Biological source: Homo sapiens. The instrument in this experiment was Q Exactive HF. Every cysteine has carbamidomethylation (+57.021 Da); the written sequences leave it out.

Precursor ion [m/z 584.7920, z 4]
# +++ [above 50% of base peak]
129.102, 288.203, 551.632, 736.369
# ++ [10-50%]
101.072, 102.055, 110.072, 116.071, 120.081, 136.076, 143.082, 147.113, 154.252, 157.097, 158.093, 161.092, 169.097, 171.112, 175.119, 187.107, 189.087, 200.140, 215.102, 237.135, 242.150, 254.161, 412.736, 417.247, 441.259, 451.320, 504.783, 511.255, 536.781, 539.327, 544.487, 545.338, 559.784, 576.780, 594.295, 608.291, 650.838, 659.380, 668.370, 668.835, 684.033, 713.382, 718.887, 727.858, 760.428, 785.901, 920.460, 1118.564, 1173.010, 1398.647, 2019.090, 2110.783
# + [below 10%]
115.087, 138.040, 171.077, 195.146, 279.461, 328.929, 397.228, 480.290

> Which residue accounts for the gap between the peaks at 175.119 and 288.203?
The gap is 113.084, which matches leucine or isoleucine (L/I), residue mass 113.084.

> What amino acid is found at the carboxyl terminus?
Arginine (R).

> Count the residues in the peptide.
It has 20 residues.

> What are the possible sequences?
TSTKLHVGNIS(+79.97)PTCTNKELR [99%]

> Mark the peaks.
129.102 int VG-CO
736.369 y13-H3PO4²⁺
288.203 y2
175.119 y1
189.087 b2
110.072 Imm-H
594.295 y10-H3PO4²⁺
161.092 a2
559.784 y9²⁺
785.901 y14-H3PO4²⁺
668.370 b6
659.380 y5
760.428 y6
920.460 y7
650.838 y11-H3PO4²⁺
1118.564 y9
102.055 Imm-E
511.255 y8²⁺
1398.647 y11
545.338 y4
157.097 int VG
417.247 y3
237.135 int HV
158.093 y1-NH3
412.736 b8²⁺
480.290 int TKLH
171.077 b2-H2O

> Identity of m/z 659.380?
That's y5 at m/z 659.380, in other words the last 5 residues (NKELR), charge 1+.